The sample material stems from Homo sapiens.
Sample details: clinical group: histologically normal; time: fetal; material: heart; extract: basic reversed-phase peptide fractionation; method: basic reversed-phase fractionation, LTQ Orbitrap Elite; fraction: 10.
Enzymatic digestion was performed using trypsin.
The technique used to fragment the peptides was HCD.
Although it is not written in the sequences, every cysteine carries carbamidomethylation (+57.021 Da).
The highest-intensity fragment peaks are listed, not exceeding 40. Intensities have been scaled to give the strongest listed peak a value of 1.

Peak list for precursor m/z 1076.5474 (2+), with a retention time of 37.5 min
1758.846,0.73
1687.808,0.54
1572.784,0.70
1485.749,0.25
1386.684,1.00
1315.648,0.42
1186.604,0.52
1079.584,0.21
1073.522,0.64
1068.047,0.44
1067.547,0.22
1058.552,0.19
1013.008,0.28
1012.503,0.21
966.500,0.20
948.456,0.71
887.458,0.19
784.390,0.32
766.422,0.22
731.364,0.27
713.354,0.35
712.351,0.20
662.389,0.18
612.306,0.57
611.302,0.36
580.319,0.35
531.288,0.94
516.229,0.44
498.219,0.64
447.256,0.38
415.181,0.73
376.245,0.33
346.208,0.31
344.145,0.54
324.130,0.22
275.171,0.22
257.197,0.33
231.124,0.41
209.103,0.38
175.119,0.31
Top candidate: KKHADSVAELGEQIDNLQ[Deamidated]R (70%) or KKHADSVAELGEQIDN[Deamidated]LQR (25%)
Same sequence; the site is what is uncertain.
Precursor neutral mass: 2151.080 Da
Annotated peaks (first sequence): y1 175.119, y4 531.288, y7 887.458, y9 1073.522, y10 1186.604, y11 1315.648, y12 1386.684, y13 1485.749, y14 1572.784, y15 1687.808, y16 1758.846, y17++ 948.456, y18++ 1012.503, b2 257.197, b5 580.319, b7 766.422, b9 966.500, b10 1079.584, b3-H2O 376.245, p-H2O++ 1067.547, p-NH3++ 1068.047, HA internal 209.103, HAD internal 324.130, y18++ M+1 1013.008